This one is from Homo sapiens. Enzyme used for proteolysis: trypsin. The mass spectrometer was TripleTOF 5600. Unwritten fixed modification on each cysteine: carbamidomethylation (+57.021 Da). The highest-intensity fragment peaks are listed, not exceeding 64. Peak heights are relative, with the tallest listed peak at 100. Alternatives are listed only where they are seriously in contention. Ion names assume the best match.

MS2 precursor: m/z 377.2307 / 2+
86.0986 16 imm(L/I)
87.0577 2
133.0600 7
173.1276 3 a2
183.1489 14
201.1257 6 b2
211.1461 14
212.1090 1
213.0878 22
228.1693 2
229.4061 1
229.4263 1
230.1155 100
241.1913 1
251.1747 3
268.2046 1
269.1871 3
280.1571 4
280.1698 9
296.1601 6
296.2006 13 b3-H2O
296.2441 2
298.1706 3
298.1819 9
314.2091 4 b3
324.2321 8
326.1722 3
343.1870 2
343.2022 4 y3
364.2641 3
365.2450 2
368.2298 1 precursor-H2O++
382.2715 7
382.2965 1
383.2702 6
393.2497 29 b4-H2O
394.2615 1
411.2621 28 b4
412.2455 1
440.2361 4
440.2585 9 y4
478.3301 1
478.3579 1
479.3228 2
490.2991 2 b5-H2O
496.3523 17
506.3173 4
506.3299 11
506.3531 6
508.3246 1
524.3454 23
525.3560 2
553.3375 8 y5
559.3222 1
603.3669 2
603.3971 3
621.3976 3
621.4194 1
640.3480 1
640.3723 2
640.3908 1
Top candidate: SLLPPAR
Confidence: possible, 55%
Other possibilities: -
Neutral mass: 752.447 Da